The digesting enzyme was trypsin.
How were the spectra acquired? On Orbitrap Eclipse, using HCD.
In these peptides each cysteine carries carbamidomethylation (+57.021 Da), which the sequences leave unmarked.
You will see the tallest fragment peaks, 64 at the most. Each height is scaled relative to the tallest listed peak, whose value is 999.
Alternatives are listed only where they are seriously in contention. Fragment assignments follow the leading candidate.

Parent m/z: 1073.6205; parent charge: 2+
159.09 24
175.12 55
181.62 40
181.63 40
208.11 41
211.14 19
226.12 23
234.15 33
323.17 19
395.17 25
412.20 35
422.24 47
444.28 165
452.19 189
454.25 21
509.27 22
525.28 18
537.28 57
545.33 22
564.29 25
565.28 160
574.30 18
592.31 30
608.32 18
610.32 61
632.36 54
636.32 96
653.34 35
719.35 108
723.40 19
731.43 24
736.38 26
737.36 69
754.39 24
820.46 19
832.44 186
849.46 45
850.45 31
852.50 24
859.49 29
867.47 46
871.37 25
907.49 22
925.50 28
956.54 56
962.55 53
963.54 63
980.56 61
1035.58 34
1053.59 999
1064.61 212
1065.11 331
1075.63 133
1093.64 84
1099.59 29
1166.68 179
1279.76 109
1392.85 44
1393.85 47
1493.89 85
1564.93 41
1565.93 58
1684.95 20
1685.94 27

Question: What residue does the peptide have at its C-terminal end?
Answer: Residue: lysine (K).

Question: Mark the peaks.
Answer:
234.15: y2+ +SK
444.28: y4+ +PL
545.33: y5+ +T
632.36: y6+ +S
731.43: y7+ +V
859.49: y9+ +GA
956.54: y10+ +P
1053.59: y11+ +P
1166.68: y12+ +L
1279.76: y13+ +L
1392.85: y14+ +L
1493.89: y15+ +T
1564.93: y16+ +A
226.12: b2+ +QP
412.20: b3+ +W
653.34: b6+ +GLA
754.39: b7+ +T
867.47: b8+ +L
980.56: b9+ +L
1093.64: b10+ +L
1035.58: y11-H2O+
208.11: b2-H2O+
395.17: b3-NH3+
452.19: b4-NH3+
564.29: b5-H2O+
565.28: b5-NH3+
636.32: b6-NH3+
736.38: b7-H2O+
737.36: b7-NH3+
849.46: b8-H2O+
850.45: b8-NH3+
962.55: b9-H2O+
1075.63: b10-H2O+
1684.95: b17-H2O+
1685.94: b17-NH3+
1064.61: precursor-H2O++
211.14: int. LP
323.17: int. PPGA
422.24: int. PPGAV
454.25: int. PWGL
509.27: int. PPGAVS
525.28: int. PWGLA
159.09: immonium W
1065.11: precursor-H2O++ M+1
1393.85: y14+ M+1
1565.93: y16+ M+1

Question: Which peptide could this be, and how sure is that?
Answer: QPWGLATLLLPPGAVSTPLSK (99%)